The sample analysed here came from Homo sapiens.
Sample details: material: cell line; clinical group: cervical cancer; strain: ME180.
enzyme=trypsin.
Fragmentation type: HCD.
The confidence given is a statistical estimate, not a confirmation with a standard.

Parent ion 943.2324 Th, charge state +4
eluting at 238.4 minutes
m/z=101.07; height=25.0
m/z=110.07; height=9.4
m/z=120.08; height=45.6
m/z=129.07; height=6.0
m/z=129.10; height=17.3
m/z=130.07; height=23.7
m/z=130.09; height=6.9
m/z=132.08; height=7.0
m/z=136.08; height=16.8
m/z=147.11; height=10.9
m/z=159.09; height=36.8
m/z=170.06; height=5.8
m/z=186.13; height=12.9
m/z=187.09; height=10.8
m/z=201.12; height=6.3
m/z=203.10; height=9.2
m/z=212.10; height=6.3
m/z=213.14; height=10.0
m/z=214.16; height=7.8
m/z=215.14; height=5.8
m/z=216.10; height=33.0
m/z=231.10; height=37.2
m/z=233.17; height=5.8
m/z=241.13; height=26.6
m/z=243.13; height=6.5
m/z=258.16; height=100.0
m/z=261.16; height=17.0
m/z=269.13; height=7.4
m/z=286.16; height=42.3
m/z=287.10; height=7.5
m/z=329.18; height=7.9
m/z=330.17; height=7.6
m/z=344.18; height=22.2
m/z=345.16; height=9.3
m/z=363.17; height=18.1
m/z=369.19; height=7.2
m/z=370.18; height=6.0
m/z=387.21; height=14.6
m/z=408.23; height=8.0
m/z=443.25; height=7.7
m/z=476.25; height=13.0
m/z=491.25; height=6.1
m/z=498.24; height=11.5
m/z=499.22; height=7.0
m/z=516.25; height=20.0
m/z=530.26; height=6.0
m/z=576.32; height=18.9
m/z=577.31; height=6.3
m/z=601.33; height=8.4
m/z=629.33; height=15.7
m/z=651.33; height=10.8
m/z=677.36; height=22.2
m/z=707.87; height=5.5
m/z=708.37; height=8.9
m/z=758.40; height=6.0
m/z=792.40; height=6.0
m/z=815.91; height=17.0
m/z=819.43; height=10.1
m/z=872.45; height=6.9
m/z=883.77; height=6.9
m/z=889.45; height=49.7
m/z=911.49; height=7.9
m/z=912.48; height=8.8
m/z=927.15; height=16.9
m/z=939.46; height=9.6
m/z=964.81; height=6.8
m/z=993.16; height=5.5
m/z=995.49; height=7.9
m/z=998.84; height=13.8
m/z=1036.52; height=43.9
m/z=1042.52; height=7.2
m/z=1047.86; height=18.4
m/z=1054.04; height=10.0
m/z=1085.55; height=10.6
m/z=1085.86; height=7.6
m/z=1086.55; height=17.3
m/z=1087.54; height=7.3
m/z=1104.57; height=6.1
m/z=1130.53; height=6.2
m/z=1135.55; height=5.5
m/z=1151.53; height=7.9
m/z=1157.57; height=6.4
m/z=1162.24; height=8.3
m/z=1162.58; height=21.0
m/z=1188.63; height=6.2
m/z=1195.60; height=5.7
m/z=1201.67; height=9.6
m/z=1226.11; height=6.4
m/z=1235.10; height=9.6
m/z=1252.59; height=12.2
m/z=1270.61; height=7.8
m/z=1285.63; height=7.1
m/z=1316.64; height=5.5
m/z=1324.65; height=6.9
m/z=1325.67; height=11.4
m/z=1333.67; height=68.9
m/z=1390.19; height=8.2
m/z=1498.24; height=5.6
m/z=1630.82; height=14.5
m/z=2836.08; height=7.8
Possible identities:
1) WVTEIFSQIPNNGLPRPNFGHLTDPFDTPAFNK (very strong, 99%)
Mods: none
Chemical formula: C175H253N45O49
Mass error: +8.4 ppm
Intensity explained: 70%
Source protein: Nardilysin (NRDC, O43847)
Location: 395-427
Taxon: Homo sapiens
Neutral mass: 3768.900 Da
Residues the ladder does not order: W1-V2, S7-Q8, P10-L22, P29-A30
Peak labels:
- 101.07: immonium Q
- 110.07: immonium H
- 120.08: immonium F
- 129.10: y(1)-H2O
- 130.09: y(1)-NH3
- 147.11: y(1)
- 159.09: immonium W
- 201.12: int. VT
- 203.10: int. TE-CO
- 212.10: int. PN
- 215.14: int. LT
- 216.10: int. SQ
- 231.10: int. TE
- 243.13: int. EI
- 258.16: a(2)
- 261.16: y(2)
- 286.16: b(2)
- 329.18: int. SQI
- 330.17: int. VTE
- 344.18: int. TEI
- 345.16: int. FSQ-H2O
- 363.17: int. FSQ
- 369.19: b(3)-H2O
- 387.21: b(3)
- 408.23: y(3)
- 443.25: int. VTEI
- 476.25: int. IFSQ
- 491.25: int. TEIF
- 498.24: b(4)-H2O
- 516.25: b(4)
- 576.32: y(5)
- 601.33: a(5)
- 629.33: b(5)
- 677.36: y(6)
- 758.40: b(6)-H2O
- 792.40: y(7)
- 889.45: y(24)+++
- 927.15: y(25)+++
- 939.46: y(8)
- 998.84: y(27)+++
- 1036.52: y(9)
- 1047.86: y(28)+++
- 1085.55: y(29)+++
- 1086.55: b(9)-H2O
- 1087.54: b(9)-NH3
- 1104.57: b(9)
- 1151.53: y(10)
- 1162.24: y(31)+++
- 1162.58: y(21)-NH3++
- 1252.59: y(11)
- 1324.65: y(24)-H2O++
- 1333.67: y(24)++
- 1390.19: y(25)++